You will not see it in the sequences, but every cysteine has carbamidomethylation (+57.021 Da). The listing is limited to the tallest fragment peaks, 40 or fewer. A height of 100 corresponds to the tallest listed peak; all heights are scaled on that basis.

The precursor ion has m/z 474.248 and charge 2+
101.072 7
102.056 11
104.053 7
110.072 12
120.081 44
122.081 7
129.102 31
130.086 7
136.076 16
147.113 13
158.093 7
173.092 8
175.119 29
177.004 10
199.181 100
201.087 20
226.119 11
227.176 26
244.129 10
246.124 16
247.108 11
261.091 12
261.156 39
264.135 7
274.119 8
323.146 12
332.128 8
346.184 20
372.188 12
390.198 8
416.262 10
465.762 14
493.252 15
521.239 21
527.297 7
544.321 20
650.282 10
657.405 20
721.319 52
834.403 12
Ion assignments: 102.056 immonium E, 104.053 immonium M, 129.102 y1-18, 130.086 y1-17, 147.113 y1, 173.092 AE-28 internal, 199.181 a2, 201.087 AE internal, 227.176 b2, 244.129 y2-17, 261.091 EM internal, 261.156 y2, 332.128 AEM internal, 372.188 y3-18, 390.198 y3, 521.239 y4, 650.282 y5, 721.319 y6, 834.403 y7
Proposed sequence: LLAEMENK [99%]
Explained intensity: 57%; Bond coverage: 7 of 7; Precursor neutral mass: 946.481 Da; Stretches of unproven order: none

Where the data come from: The sample analysed here came from Macrostomum lignano. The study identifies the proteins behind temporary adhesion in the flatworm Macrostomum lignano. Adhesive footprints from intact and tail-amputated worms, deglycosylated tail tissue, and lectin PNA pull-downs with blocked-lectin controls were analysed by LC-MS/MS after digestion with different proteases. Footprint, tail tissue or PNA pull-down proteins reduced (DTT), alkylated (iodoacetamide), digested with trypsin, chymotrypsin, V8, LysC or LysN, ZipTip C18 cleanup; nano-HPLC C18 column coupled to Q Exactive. Conditions of this sample: strain: DV1. The proteins had been digested by trypsin. Spectra were acquired by HCD fragmentation; the instrument was Q Exactive.